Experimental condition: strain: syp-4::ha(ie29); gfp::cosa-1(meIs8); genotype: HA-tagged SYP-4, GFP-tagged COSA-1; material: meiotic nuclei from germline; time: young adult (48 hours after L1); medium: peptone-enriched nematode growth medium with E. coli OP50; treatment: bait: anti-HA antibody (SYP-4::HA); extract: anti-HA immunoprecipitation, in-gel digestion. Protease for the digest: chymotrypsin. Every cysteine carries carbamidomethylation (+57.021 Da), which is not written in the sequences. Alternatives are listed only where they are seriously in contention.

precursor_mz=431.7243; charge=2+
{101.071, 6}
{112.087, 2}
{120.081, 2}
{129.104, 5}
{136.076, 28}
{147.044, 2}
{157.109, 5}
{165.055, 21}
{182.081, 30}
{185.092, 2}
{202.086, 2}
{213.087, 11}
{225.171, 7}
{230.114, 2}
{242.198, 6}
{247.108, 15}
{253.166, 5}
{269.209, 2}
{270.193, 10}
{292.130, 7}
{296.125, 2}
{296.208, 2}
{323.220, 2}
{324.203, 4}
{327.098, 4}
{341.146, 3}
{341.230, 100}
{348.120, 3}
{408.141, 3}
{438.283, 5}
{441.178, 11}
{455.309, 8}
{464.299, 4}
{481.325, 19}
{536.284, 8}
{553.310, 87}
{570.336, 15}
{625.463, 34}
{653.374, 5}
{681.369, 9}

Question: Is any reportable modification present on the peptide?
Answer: None.

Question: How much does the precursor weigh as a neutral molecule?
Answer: The m/z less the proton mass (1.00728), all multiplied by 2, is 861.434 Da.

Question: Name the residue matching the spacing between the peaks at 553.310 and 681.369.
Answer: Here the gap is 128.059, a match for glutamine (Q) with its residue mass of 128.059.

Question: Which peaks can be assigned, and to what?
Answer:
101.071 → Imm-Q
112.087 → Imm-R-NH3
136.076 → Imm-Y
182.081 → y1
185.092 → int. PD-CO
213.087 → int. PD
242.198 → a2
253.166 → b2-NH3
270.193 → b2
292.130 → y2-H2O
323.220 → b3-H2O
324.203 → b3-NH3
341.146 → int. PDQ
341.230 → b3
408.141 → y3-NH3
438.283 → b4
536.284 → b5-NH3
553.310 → b5
653.374 → a6
681.369 → b6

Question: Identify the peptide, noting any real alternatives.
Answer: RLAPDQY (99%)

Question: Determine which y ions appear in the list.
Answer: y1.

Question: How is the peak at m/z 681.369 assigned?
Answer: m/z 681.369 is identified as b6, representing the first 6 residues (RLAPDQ), charge 1+.

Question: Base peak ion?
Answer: m/z 341.230 is due to b3, that is, the first 3 residues (RLA), charge 1+.

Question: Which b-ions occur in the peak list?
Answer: b2, b3, b4, b5 and b6.